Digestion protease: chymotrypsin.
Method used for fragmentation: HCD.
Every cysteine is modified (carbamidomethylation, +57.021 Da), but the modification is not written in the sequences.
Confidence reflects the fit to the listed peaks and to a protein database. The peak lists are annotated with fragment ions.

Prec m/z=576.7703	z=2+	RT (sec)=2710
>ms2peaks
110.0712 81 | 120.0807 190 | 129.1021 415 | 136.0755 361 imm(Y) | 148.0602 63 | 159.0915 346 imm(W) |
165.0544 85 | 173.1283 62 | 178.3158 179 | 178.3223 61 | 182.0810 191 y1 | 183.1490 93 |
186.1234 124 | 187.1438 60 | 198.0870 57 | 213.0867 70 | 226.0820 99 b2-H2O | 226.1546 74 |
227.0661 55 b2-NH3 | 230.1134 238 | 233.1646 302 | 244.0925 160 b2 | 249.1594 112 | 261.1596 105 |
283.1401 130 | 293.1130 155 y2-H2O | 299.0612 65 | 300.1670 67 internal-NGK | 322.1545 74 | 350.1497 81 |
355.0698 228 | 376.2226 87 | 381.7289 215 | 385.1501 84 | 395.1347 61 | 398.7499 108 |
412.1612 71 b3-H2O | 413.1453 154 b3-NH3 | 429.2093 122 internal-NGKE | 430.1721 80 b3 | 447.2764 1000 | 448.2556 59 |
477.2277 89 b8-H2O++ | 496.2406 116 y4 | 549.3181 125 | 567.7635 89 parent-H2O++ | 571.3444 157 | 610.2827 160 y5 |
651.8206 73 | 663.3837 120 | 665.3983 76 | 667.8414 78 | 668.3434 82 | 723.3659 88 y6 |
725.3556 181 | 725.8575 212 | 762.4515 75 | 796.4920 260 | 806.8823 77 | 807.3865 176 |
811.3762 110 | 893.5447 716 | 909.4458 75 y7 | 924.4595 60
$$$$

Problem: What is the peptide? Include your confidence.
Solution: QDWLNGKEY [99%]

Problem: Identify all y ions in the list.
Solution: y1, y4, y5, y6 and y7.

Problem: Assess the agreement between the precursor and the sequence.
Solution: m/z calculated: 576.7696. Resulting error: +1.1 ppm.

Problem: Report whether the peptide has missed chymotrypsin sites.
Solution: 2, C-terminal to W3 and L4.

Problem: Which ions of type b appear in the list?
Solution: b2 and b3.